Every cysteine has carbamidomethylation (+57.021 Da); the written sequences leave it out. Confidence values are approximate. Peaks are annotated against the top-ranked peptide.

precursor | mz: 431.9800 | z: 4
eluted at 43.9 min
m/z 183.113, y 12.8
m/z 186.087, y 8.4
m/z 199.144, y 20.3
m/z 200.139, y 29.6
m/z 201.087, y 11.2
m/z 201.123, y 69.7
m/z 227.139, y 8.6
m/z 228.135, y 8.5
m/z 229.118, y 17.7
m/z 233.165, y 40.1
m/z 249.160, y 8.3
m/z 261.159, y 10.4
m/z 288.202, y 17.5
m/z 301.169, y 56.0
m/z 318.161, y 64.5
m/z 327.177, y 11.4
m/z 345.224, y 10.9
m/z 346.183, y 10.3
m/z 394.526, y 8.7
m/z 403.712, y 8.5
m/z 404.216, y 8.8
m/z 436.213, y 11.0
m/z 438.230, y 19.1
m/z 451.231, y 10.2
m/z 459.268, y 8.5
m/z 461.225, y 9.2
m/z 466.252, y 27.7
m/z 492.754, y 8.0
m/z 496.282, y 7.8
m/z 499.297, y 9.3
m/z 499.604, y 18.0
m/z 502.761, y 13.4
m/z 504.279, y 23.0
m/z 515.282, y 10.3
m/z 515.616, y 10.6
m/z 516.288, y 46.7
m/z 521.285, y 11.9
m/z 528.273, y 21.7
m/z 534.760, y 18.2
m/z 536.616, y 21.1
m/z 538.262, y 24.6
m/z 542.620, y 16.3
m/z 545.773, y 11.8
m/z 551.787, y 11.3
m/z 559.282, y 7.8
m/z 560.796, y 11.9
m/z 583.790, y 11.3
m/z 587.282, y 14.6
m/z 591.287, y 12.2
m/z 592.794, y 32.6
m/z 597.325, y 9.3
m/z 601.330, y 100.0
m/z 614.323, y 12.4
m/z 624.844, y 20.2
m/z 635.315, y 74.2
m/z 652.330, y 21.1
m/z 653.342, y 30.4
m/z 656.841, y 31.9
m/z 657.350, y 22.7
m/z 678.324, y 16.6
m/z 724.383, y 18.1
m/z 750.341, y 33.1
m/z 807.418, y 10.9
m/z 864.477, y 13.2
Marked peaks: {"y3 +GNR": 346.183, "y4 +L": 459.268, "y5 +G": 516.288, "y6 +H": 653.342, "y6 2+": 327.177, "y7 +A": 724.383, "y8 2+ +M(ox)": 436.213, "y9 2+ +L": 492.754, "y10 2+ +A": 528.273, "y11 2+ +E": 592.794, "y12 2+ +K": 656.841, "y12 3+": 438.230, "y14 3+ +AI": 499.604, "y15 3+ +E": 542.620, "b2 +VE": 229.118, "y8-CH4SO": 807.418, "y8-CH4SO 2+": 404.216, "y11-CH4SO 2+": 560.796, "y11-H2O 2+": 583.790, "y12-CH4SO 2+": 624.844, "a2": 201.123, "int. GLG": 228.135}
Assignment: VEAIKEALM(ox)AHGLGNR
Confidence: 0.90
PTMs: oxidation on M9 | Elemental formula: C73H125N23O23S | Precursor mass error: -7.5 ppm | Bond coverage: 12 of 15

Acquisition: The sample was sourced from Homo sapiens. The sample: material: exosomes (extracellular vesicles) from AML blasts; clinical group: acute myeloid leukemia; method: LC-MS/MS, Q Exactive. Enzyme: trypsin. Fragmentation was carried out by HCD.